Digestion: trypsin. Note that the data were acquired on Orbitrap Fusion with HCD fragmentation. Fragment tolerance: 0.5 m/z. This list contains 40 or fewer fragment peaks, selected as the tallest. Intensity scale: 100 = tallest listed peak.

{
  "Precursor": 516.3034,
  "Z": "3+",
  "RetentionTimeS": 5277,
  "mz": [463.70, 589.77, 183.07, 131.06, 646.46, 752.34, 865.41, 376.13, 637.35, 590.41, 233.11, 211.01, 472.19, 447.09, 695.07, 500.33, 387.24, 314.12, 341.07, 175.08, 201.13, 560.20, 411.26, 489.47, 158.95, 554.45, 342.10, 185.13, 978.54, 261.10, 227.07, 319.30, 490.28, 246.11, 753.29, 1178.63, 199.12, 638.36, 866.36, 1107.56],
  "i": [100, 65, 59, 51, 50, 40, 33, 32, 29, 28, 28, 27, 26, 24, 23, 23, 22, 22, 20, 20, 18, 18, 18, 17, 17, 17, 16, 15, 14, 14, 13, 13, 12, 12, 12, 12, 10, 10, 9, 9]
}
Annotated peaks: y1 175.08 | y3 387.24 | y4 500.33 | y5 637.35 | y5(2+) 319.30 | y6 752.34 | y7 865.41 | y8 978.54 | y9 1107.56 | y9(2+) 554.45 | y10 1178.63 | y10(2+) 589.77 | y11(2+) 646.46 | y12(2+) 695.07 | y12(3+) 463.70 | b2 158.95 | a2 131.06 | y5+i 638.36 | y6+i 753.29 | y7+i 866.36
Putative IDs: {"SAPLAEIIDHIIVR": 0.99}
Formula: C70H119N19O20; Monoisotopic mass: 1545.8879 Da; Precursor error: +0.3 ppm; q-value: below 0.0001; Measured neutral mass: 1545.888 Da